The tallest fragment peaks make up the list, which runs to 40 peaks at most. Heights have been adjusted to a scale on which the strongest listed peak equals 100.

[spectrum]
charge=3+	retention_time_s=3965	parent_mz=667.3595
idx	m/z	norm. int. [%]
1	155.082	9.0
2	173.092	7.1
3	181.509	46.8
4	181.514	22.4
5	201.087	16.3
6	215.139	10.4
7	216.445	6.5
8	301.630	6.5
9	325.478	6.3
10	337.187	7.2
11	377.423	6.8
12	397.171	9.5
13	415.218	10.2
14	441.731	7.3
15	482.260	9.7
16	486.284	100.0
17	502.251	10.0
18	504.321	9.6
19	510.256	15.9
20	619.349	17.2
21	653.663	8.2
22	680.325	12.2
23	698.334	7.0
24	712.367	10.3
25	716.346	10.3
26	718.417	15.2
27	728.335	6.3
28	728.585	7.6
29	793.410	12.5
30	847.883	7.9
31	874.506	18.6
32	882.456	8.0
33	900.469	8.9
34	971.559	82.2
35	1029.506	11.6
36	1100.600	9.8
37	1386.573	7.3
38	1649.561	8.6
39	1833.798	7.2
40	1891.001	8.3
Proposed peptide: ELGDISTLAEPGVVDMLIK
Probability correct: 0.90
PTMs: none; Mass error: +1.0 ppm; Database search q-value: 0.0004; From protein: Acetyl-coenzyme A synthetase (CHLRE_07g353450v5, A8JFR9); Location: 645-663; Species: Chlamydomonas reinhardtii; Observed mass: 1999.057 Da
Identified fragments: y9^2 at 486.284, y9 at 971.559, y8 at 874.506, y5 at 619.349, internal AE at 201.087, b5-18 at 510.256, y6 at 718.417, b10 at 1029.506, a2 at 215.139, b7 at 716.346, internal TLAE at 415.218, y10 at 1100.600, y4 at 504.321, b4-18 at 397.171, internal PG at 155.082, b9 at 900.469, b9-18 at 882.456, internal AE-28 at 173.092, b7-18 at 698.334

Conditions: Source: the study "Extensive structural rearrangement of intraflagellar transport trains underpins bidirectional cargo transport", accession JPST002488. This sample is of Chlamydomonas reinhardtii origin. Experimental condition: strain: CC-4422 (dhc1b-3, mt+); genotype: dhc1b-3 temperature-sensitive dynein-2 heavy chain mutant; material: cilia; treatment: 34 °C for 10 hours, in situ DSSO cross-linking; medium: Tris-acetate-phosphate (TAP); extract: DSSO cross-linked peptides, size exclusion chromatography fraction; fraction: SEC A4. Protease for the digest: trypsin. Run on Orbitrap Eclipse.